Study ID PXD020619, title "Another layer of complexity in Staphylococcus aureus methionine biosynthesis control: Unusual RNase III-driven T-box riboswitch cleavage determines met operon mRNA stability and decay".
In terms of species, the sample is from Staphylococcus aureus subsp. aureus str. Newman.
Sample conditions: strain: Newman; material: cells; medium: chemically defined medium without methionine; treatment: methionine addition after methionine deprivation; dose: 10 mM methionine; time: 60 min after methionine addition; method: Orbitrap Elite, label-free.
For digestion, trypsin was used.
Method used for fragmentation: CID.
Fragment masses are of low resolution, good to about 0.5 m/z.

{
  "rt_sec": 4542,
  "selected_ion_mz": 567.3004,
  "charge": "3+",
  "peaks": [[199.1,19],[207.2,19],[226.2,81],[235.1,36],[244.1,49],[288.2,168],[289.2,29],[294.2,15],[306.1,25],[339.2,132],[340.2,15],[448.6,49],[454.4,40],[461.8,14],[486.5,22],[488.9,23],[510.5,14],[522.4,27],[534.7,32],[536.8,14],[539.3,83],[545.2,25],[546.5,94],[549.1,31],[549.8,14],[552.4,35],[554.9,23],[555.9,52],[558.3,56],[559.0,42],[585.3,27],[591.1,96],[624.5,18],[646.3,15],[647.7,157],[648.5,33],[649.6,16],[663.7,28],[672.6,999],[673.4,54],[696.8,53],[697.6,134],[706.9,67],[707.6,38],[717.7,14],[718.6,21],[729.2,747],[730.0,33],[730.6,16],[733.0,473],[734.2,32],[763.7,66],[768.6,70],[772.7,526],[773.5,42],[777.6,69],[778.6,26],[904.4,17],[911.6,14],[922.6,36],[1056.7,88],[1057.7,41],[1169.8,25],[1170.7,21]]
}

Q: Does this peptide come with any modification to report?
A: Reportable modification: yes; carbamidomethylation on the N-terminus.

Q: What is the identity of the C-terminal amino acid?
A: Arginine, i.e. R.

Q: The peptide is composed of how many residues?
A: 15 amino acid residues.

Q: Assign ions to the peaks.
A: 226.2 [b(2)-18] | 244.1 [b(2)] | 288.2 [y(2)] | 339.2 [b(3)-18] | 454.4 [b(4)] | 672.6 [y(12)^2+] | 706.9 [b(13)^2+] | 729.2 [y(13)^2+] | 772.7 [y(14)^2+]

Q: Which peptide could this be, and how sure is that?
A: [Carbamidomethyl]-VSLPGITEKDAEDIR (highly likely)

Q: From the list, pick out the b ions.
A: b2, b4 and b13.

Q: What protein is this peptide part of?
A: Pyruvate kinase (pyk, Q99TG5), residues 165 to 179.

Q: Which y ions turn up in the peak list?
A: y2, y12, y13 and y14.

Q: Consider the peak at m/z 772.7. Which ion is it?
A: The m/z 772.7 peak is y(14)^2+, meaning the last 14 residues (SLPGITEKDAEDIR), charge 2+.